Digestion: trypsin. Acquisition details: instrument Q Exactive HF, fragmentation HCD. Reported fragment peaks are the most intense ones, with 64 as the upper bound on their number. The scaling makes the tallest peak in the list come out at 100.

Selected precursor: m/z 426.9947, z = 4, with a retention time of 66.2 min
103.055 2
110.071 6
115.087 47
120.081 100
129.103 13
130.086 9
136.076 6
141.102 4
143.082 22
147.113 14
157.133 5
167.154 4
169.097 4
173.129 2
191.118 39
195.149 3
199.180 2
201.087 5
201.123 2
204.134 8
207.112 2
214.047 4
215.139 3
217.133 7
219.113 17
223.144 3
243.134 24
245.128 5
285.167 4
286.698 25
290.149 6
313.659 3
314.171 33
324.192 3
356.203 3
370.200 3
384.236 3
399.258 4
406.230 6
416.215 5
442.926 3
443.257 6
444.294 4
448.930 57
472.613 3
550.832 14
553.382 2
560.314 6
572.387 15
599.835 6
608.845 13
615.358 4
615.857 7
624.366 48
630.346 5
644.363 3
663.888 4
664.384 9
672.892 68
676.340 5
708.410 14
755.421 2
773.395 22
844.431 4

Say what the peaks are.
115.087 a2; 120.081 imm F; 129.103 y1-H2O; 130.086 y1-NH3; 141.102 internal AP-CO; 143.082 b2; 147.113 y1; 169.097 internal AP; 173.129 y3^2; 191.118 internal AF-CO; 201.123 internal IS; 217.133 internal PF-CO; 219.113 internal AF; 245.128 internal PF; 286.698 y5^2; 290.149 b3; 448.930 y12^3; 472.613 y13^3; 550.832 y10^2; 572.387 y5; 615.358 y11-H2O^2; 615.857 y11-NH3^2; 624.366 y11^2; 663.888 y12-H2O^2; 664.384 y12-NH3^2; 672.892 y12^2; 708.410 y13^2

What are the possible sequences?
AAFAPFGRISDARVVK (0.99)

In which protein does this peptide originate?
Cytotoxic granule associated RNA binding protein TIA1 (Tia1, P52912), residues 124 to 139.

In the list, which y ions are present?
y1, y3, y5, y10, y11, y12 and y13.

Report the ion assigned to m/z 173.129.
m/z 173.129 = y3^2; the last 3 residues (VVK), charge 2+.

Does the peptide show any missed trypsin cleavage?
2: after R8 and R13.